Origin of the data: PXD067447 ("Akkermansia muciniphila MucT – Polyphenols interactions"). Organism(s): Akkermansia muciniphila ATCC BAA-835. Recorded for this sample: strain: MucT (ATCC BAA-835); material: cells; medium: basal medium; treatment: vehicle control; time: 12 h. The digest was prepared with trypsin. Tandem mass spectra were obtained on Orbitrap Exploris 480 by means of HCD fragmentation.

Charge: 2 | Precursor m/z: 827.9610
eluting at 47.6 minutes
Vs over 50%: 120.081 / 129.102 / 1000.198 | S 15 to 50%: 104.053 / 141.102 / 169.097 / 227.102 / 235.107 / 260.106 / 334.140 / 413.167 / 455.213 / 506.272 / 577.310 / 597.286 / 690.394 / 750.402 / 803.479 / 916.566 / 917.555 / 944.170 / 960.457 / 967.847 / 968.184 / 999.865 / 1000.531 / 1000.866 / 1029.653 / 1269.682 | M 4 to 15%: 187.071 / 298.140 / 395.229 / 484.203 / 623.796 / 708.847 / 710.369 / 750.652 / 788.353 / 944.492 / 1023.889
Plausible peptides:
* AAPAEDALILIAPFSR - 90%
Modifications: none
Molecular formula: C76H123N19O22
Calculated monoisotopic mass: 1653.9090 Da
Precursor mass error: -0.9 ppm
Matched intensity: 34%
Bonds covered: 6 of 15
Protein match: Lipid A biosynthesis acyltransferase (Amuc_1541, B2ULH5)
Position in protein: 460-475
Precursor neutral mass: 1653.907 Da
Residues whose order the peaks leave open: A1-A7, P13-R16
Assigned peaks: [(120.081, "imm. F"), (298.140, "internal PAE"), (413.167, "internal PAED"), (484.203, "internal PAEDA"), (506.272, "y4"), (577.310, "y5"), (597.286, "internal PAEDAL"), (690.394, "y6"), (803.479, "y7"), (916.566, "y8"), (1029.653, "y9")]